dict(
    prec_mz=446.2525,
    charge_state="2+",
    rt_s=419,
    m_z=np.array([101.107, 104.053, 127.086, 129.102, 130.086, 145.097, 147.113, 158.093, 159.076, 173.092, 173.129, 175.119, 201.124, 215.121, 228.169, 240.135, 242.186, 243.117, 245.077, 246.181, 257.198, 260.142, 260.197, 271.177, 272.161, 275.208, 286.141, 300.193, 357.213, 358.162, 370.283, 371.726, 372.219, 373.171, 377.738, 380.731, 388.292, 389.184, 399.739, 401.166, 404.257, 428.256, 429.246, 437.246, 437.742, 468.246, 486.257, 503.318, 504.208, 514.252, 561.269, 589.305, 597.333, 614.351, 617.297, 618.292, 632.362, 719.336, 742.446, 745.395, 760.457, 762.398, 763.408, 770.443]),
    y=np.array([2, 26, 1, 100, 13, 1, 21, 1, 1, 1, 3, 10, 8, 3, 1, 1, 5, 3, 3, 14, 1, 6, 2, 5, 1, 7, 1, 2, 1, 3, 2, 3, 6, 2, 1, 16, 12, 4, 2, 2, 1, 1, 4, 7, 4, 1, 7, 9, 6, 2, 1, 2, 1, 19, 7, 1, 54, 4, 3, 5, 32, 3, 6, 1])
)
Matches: {"MKEDLKK": "firm, 99%"}
Elemental formula: C38H70N10O12S; Calculated mass: 890.4895 Da; Error: +1.0 ppm; Explained intensity: 81%; Backbone bonds with an ion: 6 of 6; Residues whose order the peaks leave open: none
Fragment matches:
101.107 → imm. K
104.053 → imm. M
129.102 → y1-H2O
130.086 → y1-NH3
147.113 → y1
242.186 → internal-LK
243.117 → b2-NH3
245.077 → internal-ED
257.198 → y2-H2O
260.142 → b2
275.208 → y2
357.213 → internal-DLK
358.162 → internal-EDL
370.283 → y3-H2O
371.726 → y6-H2O++
372.219 → y6-NH3++
373.171 → internal-KED
380.731 → y6++
388.292 → y3
389.184 → b3
437.246 → prec-H2O++
437.742 → prec-NH3++
486.257 → internal-KEDL
503.318 → y4
504.208 → b4
589.305 → a5
614.351 → y5-H2O
617.297 → b5
632.362 → y5
742.446 → y6-H2O
745.395 → b6
760.457 → y6

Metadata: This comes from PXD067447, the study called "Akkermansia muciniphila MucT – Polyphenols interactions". The biological source of the sample is Akkermansia muciniphila ATCC BAA-835. Sample details: strain: MucT (ATCC BAA-835); material: cells; medium: basal medium; treatment: vehicle control; time: 12 h. The proteins were cleaved with trypsin. Measured on Orbitrap Exploris 480 (HCD).